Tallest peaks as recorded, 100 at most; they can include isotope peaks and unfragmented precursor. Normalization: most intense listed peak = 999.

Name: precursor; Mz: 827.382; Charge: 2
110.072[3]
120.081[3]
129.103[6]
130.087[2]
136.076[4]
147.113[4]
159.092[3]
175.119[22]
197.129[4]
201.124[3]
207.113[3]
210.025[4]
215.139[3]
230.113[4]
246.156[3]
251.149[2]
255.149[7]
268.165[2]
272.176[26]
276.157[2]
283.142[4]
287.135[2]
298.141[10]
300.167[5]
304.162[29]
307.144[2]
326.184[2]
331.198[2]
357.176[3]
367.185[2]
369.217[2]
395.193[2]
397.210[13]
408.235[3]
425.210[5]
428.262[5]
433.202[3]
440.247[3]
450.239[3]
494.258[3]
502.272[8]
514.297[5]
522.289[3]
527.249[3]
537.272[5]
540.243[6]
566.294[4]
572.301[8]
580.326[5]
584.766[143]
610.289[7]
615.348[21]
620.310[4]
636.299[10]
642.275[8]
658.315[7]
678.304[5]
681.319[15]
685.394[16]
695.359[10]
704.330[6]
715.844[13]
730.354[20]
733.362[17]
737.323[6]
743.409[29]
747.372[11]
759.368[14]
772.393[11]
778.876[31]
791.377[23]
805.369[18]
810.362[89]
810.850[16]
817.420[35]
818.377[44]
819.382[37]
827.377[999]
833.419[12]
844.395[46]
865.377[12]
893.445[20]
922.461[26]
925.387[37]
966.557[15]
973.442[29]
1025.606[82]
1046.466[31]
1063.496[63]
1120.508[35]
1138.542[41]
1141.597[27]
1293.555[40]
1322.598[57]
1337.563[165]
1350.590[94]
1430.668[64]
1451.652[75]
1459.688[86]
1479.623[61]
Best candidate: WIADSRDEFTEER (very strong)
Modified residues: none; Share of listed intensity explained: 65%; Bonds covered: 10 of 12; From protein: Succinate dehydrogenase [ubiquinone] iron-sulfur subunit, mitochondrial (BN1205_030620, B9PZR3); Taxon: Toxoplasma gondii
Peak assignments: 120.081 -> Imm-F | 159.092 -> Imm-W | 175.119 -> y1 | 272.176 -> a2 | 287.135 -> y2-NH3 | 300.167 -> b2 | 304.162 -> y2 | 433.202 -> y3 | 584.766 -> y9^2 | 642.275 -> y10^2 | 681.319 -> y5 | 810.362 -> y6 | 818.377 -> prec-H2O^2 | 827.377 -> prec^2 | 844.395 -> b7 | 925.387 -> y7 | 973.442 -> b8 | 1063.496 -> y8-H2O | 1120.508 -> b9 | 1322.598 -> a11 | 1337.563 -> y11-NH3 | 1350.590 -> b11 | 1479.623 -> b12

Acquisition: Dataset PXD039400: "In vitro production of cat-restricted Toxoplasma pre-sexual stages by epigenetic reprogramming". The study's record names Homo sapiens and Toxoplasma gondii RH. Experimental condition: strain: RH AP2XII-1 mAID / AP2XI-2 mAID; material: infected human foreskin fibroblast cells; genotype: AP2XII-1 and AP2XI-2 conditional double knockdown (auxin-inducible degron); treatment: indole-3-acetic acid (AP2 depletion); time: 48 h; medium: DMEM with 10% fetal bovine serum. enzyme=trypsin. For these measurements the instrument was Q Exactive HF.